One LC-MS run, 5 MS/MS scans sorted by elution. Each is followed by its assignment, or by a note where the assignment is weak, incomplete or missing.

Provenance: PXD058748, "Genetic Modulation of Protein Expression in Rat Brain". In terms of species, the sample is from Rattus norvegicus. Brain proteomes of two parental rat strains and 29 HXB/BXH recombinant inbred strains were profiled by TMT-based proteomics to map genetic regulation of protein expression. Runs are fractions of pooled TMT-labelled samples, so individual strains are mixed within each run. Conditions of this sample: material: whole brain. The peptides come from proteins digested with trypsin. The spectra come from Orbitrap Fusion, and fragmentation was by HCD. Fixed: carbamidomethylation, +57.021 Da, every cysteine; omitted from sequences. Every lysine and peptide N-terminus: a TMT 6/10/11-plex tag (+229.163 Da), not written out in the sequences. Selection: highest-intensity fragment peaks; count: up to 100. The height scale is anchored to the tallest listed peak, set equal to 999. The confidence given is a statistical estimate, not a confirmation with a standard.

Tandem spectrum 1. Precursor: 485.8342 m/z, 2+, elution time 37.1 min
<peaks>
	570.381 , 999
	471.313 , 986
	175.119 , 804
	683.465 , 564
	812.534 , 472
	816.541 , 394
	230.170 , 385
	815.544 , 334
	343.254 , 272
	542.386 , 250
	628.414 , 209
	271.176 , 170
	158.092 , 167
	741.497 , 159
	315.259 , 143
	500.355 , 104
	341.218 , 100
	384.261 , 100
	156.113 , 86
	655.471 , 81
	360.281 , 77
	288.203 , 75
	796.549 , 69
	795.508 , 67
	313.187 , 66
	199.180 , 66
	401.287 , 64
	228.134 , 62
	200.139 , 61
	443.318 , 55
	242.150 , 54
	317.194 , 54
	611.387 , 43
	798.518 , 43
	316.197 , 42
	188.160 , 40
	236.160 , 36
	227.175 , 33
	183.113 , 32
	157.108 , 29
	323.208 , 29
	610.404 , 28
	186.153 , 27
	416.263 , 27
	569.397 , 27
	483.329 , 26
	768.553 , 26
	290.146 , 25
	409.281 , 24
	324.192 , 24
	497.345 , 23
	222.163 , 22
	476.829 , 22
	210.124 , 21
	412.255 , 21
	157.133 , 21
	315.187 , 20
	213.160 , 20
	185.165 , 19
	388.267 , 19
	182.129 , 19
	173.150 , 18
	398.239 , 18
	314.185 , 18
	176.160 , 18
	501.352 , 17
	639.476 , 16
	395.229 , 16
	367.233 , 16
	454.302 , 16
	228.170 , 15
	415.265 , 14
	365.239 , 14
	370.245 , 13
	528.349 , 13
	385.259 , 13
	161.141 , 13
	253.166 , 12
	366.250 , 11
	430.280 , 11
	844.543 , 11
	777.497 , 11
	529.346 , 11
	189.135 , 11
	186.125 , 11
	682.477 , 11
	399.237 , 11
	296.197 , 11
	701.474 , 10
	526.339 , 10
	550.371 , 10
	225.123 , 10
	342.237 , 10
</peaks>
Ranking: {"LGAVLLR": "60%", "another sequence or form": "40%"}
Peak annotations:
m/z 157.108: y1-H2O
m/z 158.092: y1-NH3
m/z 175.119: y1
m/z 185.165: int(VL-CO)
m/z 199.180: int(LL-CO)
m/z 213.160: int(VL)
m/z 227.175: int(LL)
m/z 228.134: int(GAV)
m/z 230.170: intact tag
m/z 271.176: y2-NH3
m/z 288.203: y2
m/z 315.259: a1
m/z 341.218: int(GAVL)
m/z 343.254: b1
m/z 384.261: y3-NH3
m/z 401.287: y3
m/z 443.318: a3
m/z 471.313: b3
m/z 476.829: precursor-H2O++
m/z 483.329: y4-NH3
m/z 500.355: y4
m/z 542.386: a4
m/z 570.381: b4
m/z 611.387: y6-NH3
m/z 628.414: y6
m/z 655.471: a5
m/z 683.465: b5
m/z 768.553: a6
m/z 796.549: b6

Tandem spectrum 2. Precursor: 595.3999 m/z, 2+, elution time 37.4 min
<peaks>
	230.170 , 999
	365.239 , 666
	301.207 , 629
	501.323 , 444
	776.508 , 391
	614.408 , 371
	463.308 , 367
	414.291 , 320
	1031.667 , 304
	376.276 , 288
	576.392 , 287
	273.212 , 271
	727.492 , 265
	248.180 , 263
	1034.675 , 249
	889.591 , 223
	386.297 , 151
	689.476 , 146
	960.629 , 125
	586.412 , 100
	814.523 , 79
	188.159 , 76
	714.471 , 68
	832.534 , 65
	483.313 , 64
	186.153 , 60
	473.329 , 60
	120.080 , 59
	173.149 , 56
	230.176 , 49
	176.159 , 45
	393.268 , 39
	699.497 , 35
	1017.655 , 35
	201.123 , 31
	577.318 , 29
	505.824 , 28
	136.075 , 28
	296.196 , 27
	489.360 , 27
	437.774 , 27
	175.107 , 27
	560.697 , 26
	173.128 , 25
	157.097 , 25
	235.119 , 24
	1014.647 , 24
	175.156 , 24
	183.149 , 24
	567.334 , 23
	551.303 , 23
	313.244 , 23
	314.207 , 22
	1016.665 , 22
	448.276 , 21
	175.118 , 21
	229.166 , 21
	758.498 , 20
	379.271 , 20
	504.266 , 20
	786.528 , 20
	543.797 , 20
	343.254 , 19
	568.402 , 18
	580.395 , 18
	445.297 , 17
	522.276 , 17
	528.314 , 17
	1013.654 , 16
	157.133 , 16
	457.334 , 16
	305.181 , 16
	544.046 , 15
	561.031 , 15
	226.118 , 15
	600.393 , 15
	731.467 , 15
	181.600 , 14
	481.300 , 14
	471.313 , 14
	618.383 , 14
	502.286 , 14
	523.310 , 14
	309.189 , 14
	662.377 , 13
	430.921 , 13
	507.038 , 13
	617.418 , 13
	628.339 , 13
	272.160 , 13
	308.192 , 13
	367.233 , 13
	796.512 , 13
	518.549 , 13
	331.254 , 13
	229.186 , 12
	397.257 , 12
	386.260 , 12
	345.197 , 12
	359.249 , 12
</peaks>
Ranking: {"AISLLSK": "85%", "another sequence or form": "15%"}
Peak annotations:
m/z 173.128: int(IS-CO)
m/z 201.123: int(IS)
m/z 230.170: intact tag
m/z 273.212: a1
m/z 296.196: int(ISL-H2O)
m/z 301.207: b1
m/z 314.207: int(ISL)
m/z 359.249: y1-NH3
m/z 376.276: y1
m/z 386.297: a2
m/z 414.291: b2
m/z 445.297: y6++
m/z 463.308: y2
m/z 473.329: a3
m/z 483.313: b3-H2O
m/z 501.323: b3
m/z 576.392: y3
m/z 586.412: a4
m/z 614.408: b4
m/z 689.476: y4
m/z 699.497: a5
m/z 727.492: b5
m/z 758.498: y5-H2O
m/z 776.508: y5
m/z 786.528: a6
m/z 796.512: b6-H2O
m/z 814.523: b6
m/z 889.591: y6

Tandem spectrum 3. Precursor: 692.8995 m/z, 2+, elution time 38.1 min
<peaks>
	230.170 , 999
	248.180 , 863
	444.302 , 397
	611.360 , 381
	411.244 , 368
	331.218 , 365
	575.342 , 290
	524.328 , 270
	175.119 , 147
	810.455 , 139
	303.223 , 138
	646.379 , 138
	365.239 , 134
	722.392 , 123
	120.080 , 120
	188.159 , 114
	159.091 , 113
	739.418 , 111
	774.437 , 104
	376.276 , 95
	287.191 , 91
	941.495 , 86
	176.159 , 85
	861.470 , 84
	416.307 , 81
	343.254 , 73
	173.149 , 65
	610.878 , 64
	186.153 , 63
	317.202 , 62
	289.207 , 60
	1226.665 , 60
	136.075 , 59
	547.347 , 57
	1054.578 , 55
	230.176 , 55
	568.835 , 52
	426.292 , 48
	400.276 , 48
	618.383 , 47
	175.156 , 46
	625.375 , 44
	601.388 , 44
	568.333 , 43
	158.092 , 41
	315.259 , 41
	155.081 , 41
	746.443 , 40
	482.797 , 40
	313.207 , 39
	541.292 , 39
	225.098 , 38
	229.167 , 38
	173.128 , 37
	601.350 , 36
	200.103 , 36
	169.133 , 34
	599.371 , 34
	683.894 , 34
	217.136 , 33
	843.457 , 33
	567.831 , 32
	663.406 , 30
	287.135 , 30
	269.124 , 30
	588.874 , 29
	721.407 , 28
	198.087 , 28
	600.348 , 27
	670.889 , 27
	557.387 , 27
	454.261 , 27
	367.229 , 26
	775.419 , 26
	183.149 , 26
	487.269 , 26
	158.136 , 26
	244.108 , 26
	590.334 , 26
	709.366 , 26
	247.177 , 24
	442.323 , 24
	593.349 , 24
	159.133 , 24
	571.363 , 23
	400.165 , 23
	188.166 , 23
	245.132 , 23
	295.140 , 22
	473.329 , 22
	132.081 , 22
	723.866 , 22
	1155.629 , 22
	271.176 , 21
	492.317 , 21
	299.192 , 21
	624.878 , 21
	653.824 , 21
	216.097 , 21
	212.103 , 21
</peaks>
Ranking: {"VPPSEAFPRR": "70%", "another sequence or form": "30%"}
Peak annotations:
m/z 120.080: F immonium
m/z 158.092: y1-NH3
m/z 175.119: y1
m/z 230.170: intact tag
m/z 313.207: y2-H2O
m/z 331.218: y2
m/z 411.244: y3-NH3
m/z 426.292: b2
m/z 575.342: y4
m/z 646.379: y5
m/z 683.894: precursor-H2O++
m/z 721.407: b5-H2O
m/z 739.418: b5
m/z 775.419: y6
m/z 810.455: b6
m/z 941.495: y8-H2O
m/z 1054.578: b8

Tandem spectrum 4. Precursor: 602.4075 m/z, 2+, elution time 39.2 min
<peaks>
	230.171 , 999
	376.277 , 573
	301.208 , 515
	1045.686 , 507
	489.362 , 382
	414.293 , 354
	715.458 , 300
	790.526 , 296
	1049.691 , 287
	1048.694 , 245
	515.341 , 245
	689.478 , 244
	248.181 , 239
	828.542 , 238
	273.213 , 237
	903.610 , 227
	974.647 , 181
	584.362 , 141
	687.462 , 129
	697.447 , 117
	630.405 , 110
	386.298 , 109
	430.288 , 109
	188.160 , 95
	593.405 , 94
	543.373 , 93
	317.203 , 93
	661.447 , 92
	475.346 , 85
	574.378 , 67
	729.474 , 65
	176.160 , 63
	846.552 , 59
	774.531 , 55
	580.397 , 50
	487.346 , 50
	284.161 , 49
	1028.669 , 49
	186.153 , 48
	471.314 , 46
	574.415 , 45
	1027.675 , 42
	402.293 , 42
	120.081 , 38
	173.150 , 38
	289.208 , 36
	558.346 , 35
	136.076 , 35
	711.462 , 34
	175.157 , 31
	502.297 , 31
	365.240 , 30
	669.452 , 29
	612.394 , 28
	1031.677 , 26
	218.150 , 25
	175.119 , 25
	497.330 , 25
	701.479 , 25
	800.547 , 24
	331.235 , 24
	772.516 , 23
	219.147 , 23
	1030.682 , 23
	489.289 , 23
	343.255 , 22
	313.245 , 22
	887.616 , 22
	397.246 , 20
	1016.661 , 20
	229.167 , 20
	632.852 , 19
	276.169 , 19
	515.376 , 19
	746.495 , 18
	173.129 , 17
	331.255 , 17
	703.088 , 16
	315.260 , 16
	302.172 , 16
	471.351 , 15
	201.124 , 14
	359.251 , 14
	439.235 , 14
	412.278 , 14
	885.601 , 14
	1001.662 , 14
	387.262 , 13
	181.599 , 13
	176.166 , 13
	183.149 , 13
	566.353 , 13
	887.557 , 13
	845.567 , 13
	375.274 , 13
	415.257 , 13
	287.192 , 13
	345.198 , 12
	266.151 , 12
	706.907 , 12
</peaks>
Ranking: {"SLLSVVK": "85%", "another sequence or form": "15%"}
Peak annotations:
m/z 230.171: intact tag
m/z 289.208: a1
m/z 317.203: b1
m/z 359.251: y1-NH3
m/z 376.277: y1
m/z 402.293: a2
m/z 412.278: b2-H2O
m/z 430.288: b2
m/z 475.346: y2
m/z 515.376: a3
m/z 543.373: b3
m/z 574.415: y3
m/z 593.405: precursor-H2O++
m/z 612.394: b4-H2O
m/z 630.405: b4
m/z 661.447: y4
m/z 701.479: a5
m/z 711.462: b5-H2O
m/z 729.474: b5
m/z 774.531: y5
m/z 800.547: a6
m/z 828.542: b6
m/z 887.616: y6

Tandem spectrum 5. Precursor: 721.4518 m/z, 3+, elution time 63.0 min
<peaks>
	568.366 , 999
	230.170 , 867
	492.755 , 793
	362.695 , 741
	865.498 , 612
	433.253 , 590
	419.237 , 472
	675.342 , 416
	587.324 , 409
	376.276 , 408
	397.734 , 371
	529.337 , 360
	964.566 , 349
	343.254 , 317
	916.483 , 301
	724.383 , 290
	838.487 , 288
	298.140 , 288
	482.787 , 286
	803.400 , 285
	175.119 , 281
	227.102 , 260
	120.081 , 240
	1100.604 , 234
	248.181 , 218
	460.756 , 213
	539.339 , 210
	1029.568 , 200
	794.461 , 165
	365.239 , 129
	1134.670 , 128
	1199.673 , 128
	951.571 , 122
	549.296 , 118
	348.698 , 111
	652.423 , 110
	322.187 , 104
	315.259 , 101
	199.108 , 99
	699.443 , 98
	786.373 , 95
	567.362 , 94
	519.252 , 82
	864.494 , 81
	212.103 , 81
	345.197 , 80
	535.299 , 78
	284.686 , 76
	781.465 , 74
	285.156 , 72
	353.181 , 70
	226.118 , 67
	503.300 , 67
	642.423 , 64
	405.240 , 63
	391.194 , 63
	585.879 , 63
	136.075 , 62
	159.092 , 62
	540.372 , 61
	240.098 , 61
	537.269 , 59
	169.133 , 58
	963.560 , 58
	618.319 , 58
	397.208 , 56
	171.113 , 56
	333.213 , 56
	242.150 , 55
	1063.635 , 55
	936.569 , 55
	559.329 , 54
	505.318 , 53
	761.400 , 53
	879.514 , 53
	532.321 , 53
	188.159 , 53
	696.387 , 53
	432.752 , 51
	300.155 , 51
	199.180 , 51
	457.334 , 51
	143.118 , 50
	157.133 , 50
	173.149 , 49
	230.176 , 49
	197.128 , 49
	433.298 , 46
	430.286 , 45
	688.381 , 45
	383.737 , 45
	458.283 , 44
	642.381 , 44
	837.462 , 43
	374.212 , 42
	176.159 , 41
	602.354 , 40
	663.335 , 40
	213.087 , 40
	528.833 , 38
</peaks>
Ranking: {"ILKEDILNFLEK": "75%", "another sequence or form": "25%"}
Peak annotations:
m/z 120.081: F immonium
m/z 230.170: intact tag
m/z 315.259: a1
m/z 343.254: b1
m/z 376.276: y1
m/z 505.318: y2
m/z 529.337: b5++
m/z 585.879: b6++
m/z 642.423: b7++
m/z 699.443: b8++
m/z 879.514: y5
Apparently also in the isolation window: LPQPEAVVALLQGVQTDR [z=3] - y1 175.119, y3 391.194, y4 519.252, b3 568.366, y5 618.319, y6 675.342, b5 794.461, y7 803.400, b6 865.498, y8 916.483, b7 964.566, y9 1029.568, b8 1063.635, y10 1100.604, b9 1134.670, y11 1199.673